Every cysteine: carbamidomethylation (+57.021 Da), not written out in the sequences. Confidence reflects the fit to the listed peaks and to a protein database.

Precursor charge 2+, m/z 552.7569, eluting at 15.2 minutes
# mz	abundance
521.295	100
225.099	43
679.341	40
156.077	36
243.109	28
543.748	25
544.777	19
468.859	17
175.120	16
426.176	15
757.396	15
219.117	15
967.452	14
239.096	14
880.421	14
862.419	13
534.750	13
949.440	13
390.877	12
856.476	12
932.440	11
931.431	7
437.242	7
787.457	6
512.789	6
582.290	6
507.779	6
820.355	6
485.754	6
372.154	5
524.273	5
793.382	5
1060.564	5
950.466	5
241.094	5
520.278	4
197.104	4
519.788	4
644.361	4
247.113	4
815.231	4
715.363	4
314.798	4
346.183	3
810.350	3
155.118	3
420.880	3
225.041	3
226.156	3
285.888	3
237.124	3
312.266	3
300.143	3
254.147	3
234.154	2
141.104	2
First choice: HSSNPPLESH
Probability correct: 99%
Calculated monoisotopic mass: 1103.4996 Da
Mass error: -0.3 ppm
Explained intensity: 45%
Protein: La-related protein 1 (LARP1, Q6PKG0)
Residues: 822-831
Species: Homo sapiens
Neutral mass: 1103.499 Da
Ion assignments:
mz,ion
156.08,y1
197.10,a2
225.10,b2
243.11,y2
372.15,y3
426.18,b4
437.24,int PPLE
524.27,int PPLES
543.75,precursor-H2O 2+
582.29,y5
679.34,y6
715.36,b7-H2O
793.38,y7
862.42,b8
880.42,y8
931.43,b9-H2O
949.44,b9
967.45,y9

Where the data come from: The specimen is from Homo sapiens. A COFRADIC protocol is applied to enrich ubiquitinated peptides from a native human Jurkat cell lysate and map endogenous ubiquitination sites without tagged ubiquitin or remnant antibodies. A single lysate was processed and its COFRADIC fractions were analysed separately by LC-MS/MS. Experimental condition: run type: fraction series; strain: Jurkat; material: cell lysate; extract: ubiquitinated peptides (COFRADIC enrichment); method: Q Exactive. Acquired with HCD fragmentation.